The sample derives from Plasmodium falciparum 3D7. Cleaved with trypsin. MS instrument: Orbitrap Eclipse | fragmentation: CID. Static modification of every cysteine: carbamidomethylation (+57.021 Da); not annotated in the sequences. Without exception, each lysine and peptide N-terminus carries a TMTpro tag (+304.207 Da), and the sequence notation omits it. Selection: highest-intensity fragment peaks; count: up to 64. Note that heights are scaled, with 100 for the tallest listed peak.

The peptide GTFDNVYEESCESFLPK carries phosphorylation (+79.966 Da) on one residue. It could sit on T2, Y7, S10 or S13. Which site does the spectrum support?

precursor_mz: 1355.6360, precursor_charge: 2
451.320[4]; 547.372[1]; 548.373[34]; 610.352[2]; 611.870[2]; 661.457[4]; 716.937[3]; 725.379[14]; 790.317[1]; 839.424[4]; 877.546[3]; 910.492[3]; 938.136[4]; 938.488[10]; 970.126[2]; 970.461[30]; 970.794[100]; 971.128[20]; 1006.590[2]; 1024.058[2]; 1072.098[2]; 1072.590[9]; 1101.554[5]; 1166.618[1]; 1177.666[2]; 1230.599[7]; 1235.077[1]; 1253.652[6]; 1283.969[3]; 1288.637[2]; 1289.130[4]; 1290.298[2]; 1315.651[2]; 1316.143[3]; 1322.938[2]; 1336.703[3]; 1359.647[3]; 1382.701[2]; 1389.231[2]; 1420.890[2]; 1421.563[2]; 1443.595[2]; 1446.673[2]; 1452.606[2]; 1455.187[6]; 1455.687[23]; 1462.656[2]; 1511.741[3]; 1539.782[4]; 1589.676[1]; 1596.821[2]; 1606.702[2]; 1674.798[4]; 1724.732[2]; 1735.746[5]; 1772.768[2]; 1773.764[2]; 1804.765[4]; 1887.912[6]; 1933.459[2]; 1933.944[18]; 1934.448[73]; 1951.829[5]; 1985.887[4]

The modification is located at S13, i.e. GTFDNVYEESCES[Phospho]FLPK. What is seen for b10 at 1446.673, b11 at 1606.702 and b12 at 1735.746 fits S13 and does not fit S10. The modification must be on S13, not on Y7, to fit b7 at 1101.554, b8 at 1230.599 and b12 at 1735.746. Evidence: b4 at 725.379, b6 at 938.488 and b8 at 1230.599. Fits S13. Does not fit T2.

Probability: 99%
Fragment assignments: 548.373 -> y2, 725.379 -> b4, 938.488 -> b6, 1230.599 -> b8, 1253.652 -> y8-H3PO4, 1887.912 -> y13-H3PO4, 1101.554 -> b7, 1951.829 -> b14-H3PO4, 1735.746 -> b12, 451.320 -> y1, 839.424 -> b5, 1674.798 -> y11-H3PO4, 1985.887 -> y13, 1804.765 -> b13-H3PO4, 661.457 -> y3, 1359.647 -> b9, 877.546 -> y5-H3PO4, 910.492 -> a6, 1511.741 -> y10-H3PO4, 1382.701 -> y9-H3PO4, 1446.673 -> b10, 1773.764 -> y11 iso1, 1006.590 -> y6-H3PO4, 1772.768 -> y11, 1606.702 -> b11, 1462.656 -> y9-H2O, 610.352 -> b3, 1166.618 -> y7-H3PO4, 1589.676 -> b11-NH3